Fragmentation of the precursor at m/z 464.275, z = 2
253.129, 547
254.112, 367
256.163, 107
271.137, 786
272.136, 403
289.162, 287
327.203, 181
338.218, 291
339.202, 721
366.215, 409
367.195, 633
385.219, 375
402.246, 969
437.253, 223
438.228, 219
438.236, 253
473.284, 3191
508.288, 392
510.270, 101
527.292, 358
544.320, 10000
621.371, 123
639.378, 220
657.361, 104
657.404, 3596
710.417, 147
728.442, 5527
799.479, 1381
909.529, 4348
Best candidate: QAAIAAINR
Match confidence: firm
Alternatives: -
Mods: none
Chemical formula: C39H70N14O12
Explained intensity: 84%
Backbone bonds with an ion: 7 of 8
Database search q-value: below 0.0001
Protein match: Aminotransferase (aspC, Q57C18)
Position in protein: 51-59
Species: Brucella abortus
What each peak is: 289.162 (y2), 402.246 (y3), 473.284 (y4), 544.320 (y5), 657.404 (y6), 728.442 (y7), 799.479 (y8), 271.137 (b3), 639.378 (b7), 272.136 (y2-NH3), 385.219 (y3-NH3), 527.292 (y5-NH3), 253.129 (b3-H2O), 254.112 (b3-NH3), 366.215 (b4-H2O), 367.195 (b4-NH3), 437.253 (b5-H2O), 438.236 (b5-NH3), 508.288 (b6-H2O), 621.371 (b7-H2O), 256.163 (int. AAI), 327.203 (int. AAIA)

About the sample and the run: The material is from Brucella abortus. The sample: material: cell lysate; extract: Strep-tag affinity pull-down of MpcA (MagStrep XT beads). Proteins were subjected to digestion with trypsin. Instrument: timsTOF Pro.